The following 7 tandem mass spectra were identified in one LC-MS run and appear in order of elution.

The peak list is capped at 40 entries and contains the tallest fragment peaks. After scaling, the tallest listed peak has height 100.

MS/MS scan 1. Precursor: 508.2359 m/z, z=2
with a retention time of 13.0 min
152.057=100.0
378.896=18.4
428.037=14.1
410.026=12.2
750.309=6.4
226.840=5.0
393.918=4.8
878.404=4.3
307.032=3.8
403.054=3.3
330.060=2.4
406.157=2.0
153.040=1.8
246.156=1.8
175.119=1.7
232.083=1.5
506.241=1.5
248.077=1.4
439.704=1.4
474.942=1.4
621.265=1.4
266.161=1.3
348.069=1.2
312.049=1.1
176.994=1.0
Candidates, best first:
1. HKEDMEAR, 90%
Elemental formula: C40H66N14O15S
Calculated monoisotopic mass: 1014.4553 Da
Error: +1.9 ppm
Neutral mass: 1014.457 Da
Marked peaks: 750.309 = y(6), 878.404 = y(7), 246.156 = y(2), 175.119 = y(1), 506.241 = y(4), 439.704 = y(7)^2+, 621.265 = y(5), 266.161 = b(2)

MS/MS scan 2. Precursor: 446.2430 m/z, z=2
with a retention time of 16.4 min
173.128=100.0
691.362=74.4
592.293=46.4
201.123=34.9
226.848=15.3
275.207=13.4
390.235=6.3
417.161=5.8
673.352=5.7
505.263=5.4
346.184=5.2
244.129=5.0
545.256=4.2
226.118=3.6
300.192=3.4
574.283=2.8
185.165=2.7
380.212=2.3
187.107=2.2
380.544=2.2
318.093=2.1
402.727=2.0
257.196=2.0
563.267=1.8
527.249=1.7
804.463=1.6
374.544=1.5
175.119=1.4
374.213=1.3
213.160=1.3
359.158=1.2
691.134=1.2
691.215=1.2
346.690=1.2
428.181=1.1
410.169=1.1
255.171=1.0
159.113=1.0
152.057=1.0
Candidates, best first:
1. SLVSDDKK, 99%
Elemental formula: C37H66N10O15
Calculated monoisotopic mass: 890.4709 Da
Error: +0.6 ppm
Neutral mass: 890.471 Da
Marked peaks: 173.128 = a(2), 691.362 = y(6), 592.293 = y(5), 201.123 = b(2), 275.207 = y(2), 390.235 = y(3), 417.161 = internal VSDD, 673.352 = y(6)-H2O, 505.263 = y(4), 346.184 = y(6)^2+, 244.129 = y(4)-H2O^2+, 300.192 = b(3), 574.283 = y(5)-H2O, 185.165 = internal LV-CO, 187.107 = internal VS, 318.093 = internal SDD, 402.727 = y(7)^2+, 257.196 = y(2)-H2O, 213.160 = internal LV, 359.158 = internal DDK, 159.113 = internal VS-CO

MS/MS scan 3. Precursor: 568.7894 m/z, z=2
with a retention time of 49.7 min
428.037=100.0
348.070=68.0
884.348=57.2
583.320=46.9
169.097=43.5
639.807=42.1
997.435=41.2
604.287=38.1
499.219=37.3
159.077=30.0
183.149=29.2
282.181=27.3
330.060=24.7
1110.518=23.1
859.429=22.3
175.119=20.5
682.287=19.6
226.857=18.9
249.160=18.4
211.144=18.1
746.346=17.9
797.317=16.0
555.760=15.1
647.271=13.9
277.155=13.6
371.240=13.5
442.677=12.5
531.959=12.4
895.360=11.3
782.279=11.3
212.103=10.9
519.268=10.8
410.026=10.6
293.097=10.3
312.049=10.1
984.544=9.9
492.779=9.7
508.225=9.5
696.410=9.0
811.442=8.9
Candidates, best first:
1. NPNDIPDVPR, 90%
Elemental formula: C48H77N15O17
Calculated monoisotopic mass: 1135.5622 Da
Error: +1.8 ppm
Neutral mass: 1135.564 Da
Marked peaks: 583.320 = y(5), 175.119 = y(1), 371.240 = y(3), 212.103 = b(2), 696.410 = y(6)

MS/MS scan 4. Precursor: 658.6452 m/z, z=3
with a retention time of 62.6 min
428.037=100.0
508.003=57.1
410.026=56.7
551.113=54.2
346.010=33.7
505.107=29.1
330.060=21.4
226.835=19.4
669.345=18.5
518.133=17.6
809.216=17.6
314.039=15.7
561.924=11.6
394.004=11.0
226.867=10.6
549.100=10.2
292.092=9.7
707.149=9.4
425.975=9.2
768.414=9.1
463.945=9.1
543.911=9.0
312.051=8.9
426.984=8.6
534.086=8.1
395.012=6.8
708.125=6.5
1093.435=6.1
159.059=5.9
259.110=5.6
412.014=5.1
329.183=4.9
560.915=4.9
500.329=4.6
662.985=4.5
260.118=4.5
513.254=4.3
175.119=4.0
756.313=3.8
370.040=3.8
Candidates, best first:
1. [Gln->pyro-Glu]-QMNDEIHQNLVGVSNHR, 90%
Elemental formula: C81H128N28O28S
Calculated monoisotopic mass: 1972.9174 Da
Error: -1.8 ppm
Neutral mass: 1972.914 Da
Marked peaks: 669.345 = y(6), 768.414 = y(7), 1093.435 = b(9), 513.254 = y(4), 175.119 = y(1)

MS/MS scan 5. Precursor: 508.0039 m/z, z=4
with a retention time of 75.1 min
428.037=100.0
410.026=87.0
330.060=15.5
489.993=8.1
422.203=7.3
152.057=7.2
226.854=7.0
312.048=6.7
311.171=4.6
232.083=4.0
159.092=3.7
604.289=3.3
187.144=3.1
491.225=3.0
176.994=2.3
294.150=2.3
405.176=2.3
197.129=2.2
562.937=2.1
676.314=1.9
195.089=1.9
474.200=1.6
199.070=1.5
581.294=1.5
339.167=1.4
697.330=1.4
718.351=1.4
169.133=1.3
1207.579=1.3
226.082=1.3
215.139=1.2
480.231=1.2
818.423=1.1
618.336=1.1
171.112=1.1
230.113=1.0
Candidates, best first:
1. GATIVGHWPTAGYHFEASK, 90%
Elemental formula: C94H133N25O26
Calculated monoisotopic mass: 2027.9854 Da
Error: +0.6 ppm
Neutral mass: 2027.986 Da
Marked peaks: 159.092 = imm W, 604.289 = y(11)^2+, 562.937 = y(15)^3+, 581.294 = y(5), 697.330 = y(12)^2+, 718.351 = y(6), 1207.579 = y(11), 618.336 = b(7)-H2O, 230.113 = b(3)

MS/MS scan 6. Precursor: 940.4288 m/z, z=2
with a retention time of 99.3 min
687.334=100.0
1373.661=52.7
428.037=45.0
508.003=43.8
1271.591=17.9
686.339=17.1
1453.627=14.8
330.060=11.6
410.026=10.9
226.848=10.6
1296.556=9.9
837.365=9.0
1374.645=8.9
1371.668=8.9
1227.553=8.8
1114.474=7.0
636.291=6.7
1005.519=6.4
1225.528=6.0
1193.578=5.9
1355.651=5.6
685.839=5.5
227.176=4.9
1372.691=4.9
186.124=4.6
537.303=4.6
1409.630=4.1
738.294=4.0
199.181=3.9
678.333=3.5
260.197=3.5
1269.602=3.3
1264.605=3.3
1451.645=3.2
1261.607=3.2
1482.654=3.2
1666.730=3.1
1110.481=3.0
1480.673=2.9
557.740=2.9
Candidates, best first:
1. NVGEAIADFNMIEEGDR, 90%
Elemental formula: C78H122N22O30S
Calculated monoisotopic mass: 1878.8418 Da
Error: +0.7 ppm
Neutral mass: 1878.843 Da
Marked peaks: 1296.556 = y(11), 1225.528 = y(10), 186.124 = a(2), 1409.630 = y(12), 1666.730 = y(15), 1110.481 = y(9), 1480.673 = y(13)

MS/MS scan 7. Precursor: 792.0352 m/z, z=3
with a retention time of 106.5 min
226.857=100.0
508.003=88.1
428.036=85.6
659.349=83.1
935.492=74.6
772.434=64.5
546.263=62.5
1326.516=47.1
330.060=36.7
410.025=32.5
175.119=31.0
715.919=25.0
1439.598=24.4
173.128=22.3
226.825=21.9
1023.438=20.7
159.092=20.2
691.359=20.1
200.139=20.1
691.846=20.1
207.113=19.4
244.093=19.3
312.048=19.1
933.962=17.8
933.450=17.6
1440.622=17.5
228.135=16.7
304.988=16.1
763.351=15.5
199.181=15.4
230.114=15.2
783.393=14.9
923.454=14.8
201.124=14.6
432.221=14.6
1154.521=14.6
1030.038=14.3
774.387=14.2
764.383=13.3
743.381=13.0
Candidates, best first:
1. GYELHYMEMGDLYLINGEAR, 90%
Elemental formula: C105H156N26O33S2
Calculated monoisotopic mass: 2373.0770 Da
Error: +2.9 ppm
Neutral mass: 2373.084 Da
Marked peaks: 659.349 = y(6), 935.492 = y(8), 772.434 = y(7), 546.263 = y(5), 1326.516 = b(11), 175.119 = y(1), 1439.598 = b(12), 432.221 = y(4)

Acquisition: The sample originates from Escherichia coli. Experimental condition: material: cells. The protein sample was treated with trypsin for digestion. Fragmentation: HCD.